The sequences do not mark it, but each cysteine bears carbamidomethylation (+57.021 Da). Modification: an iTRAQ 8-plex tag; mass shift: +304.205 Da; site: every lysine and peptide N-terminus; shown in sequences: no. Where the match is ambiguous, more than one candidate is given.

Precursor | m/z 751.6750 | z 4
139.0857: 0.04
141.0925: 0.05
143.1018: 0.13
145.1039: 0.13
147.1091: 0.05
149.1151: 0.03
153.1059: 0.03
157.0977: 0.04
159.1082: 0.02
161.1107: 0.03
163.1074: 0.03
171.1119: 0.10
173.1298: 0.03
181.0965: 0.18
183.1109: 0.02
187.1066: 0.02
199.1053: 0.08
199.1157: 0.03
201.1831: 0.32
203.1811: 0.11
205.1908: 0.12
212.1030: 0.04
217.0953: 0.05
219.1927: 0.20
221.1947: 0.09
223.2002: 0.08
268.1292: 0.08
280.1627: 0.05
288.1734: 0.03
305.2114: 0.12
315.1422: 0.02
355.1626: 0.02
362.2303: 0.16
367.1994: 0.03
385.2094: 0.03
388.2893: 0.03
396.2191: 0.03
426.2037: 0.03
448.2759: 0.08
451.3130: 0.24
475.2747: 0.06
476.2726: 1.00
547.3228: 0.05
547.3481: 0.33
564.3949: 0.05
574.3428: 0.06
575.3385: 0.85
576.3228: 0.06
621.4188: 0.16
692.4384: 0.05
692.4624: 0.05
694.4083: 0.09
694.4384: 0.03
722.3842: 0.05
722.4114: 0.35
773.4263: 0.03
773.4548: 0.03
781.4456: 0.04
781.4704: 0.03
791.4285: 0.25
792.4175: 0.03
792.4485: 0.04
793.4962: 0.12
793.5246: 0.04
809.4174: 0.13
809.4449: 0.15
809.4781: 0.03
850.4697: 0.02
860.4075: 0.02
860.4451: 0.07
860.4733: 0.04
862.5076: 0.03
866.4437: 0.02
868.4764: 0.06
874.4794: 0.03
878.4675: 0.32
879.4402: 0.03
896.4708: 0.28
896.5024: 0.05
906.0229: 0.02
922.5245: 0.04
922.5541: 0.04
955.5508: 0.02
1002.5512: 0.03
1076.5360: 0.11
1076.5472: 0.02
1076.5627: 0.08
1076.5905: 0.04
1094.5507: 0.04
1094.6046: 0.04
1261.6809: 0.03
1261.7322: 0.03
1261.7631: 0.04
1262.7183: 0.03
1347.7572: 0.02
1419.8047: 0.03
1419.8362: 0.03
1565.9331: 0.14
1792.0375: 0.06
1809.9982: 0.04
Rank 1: GNVFSSPTVSGTPNKETAGLK, probability 99%
Molecular formula: C111[13C]21H219N34[15N]3O41 | Theoretical neutral mass: 3002.6805 Da | Precursor mass error: -3.2 ppm | Share of listed intensity explained: 61% | Bond coverage: 16 of 20 | Source protein: Caldesmon 1 (CALD1, A0ABI7WYJ1) | Location: 716-736 | Taxon: Felis catus | Precursor neutral mass: 3002.671 Da | Order not shown by the fragments: P7-T8, G11-T12, P13-K15
Fragment assignments:
mz,ion
451.3130,y1
564.3949,y2
621.4188,y3
692.4624,y4
793.4962,y5
922.5541,y6
1565.9331,y9
862.5076,y11^2
906.0229,y12^2
955.5508,y13^2
362.2303,b1
476.2726,b2
575.3385,b3
722.4114,b4
809.4449,b5
896.4708,b6
1094.5507,b8
791.4285,b5-18
792.4175,b5-17
878.4675,b6-18
879.4402,b6-17
1076.5627,b8-18
448.2759,a2
547.3481,a3
694.4083,a4
781.4456,a5
868.4764,a6
171.1119,internal GL
181.0965,internal PT-18
187.1066,internal VS
199.1053,internal PT
212.1030,internal PN
305.2114,whole tag

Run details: The sample was taken from Felis catus. Peptides were produced with trypsin as the protease. What were the spectra measured on? TripleTOF 5600.